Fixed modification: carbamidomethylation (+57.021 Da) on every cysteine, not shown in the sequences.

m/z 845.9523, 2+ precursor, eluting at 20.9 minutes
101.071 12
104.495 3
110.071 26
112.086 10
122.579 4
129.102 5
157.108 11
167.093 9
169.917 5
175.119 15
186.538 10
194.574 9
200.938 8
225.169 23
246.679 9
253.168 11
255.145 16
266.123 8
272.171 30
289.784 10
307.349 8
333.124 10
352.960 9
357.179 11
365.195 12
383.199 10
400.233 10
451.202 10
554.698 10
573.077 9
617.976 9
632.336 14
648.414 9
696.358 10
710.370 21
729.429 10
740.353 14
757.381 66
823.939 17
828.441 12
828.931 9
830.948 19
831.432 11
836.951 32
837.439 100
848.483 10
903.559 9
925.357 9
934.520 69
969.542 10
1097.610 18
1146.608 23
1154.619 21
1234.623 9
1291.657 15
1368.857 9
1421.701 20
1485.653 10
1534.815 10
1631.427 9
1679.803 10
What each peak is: y1 at 175.119; y2 at 272.171; y3 at 400.233; y8 at 934.520; y10 at 1146.608; y13 at 1421.701; y14 at 1534.815; b7 at 757.381; b9 at 969.542; b10 at 1097.610; b11 at 1154.619; b12 at 1291.657; b13^2 at 710.370; y1-H2O at 157.108; y2-NH3 at 255.145; y3-NH3 at 383.199; b2-NH3 at 253.168; b7-NH3 at 740.353; p-H2O^2 at 836.951; p-NH3^2 at 837.439; int(HQ) at 266.123; int(QGHQ) at 451.202; immonium Q at 101.071; immonium H at 110.071; immonium R-NH3 at 112.086
What it could be:
#1 RLSTSPDVIQGHQPR (prob. 99%)
Theoretical neutral mass: 1689.8911 Da | Mass error: -0.6 ppm | Bonds covered: 10 of 14 | Precursor neutral mass: 1689.890 Da

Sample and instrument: Sample conditions: run type: standard. The technique used to fragment the peptides was HCD. The sample consists of synthetic peptides.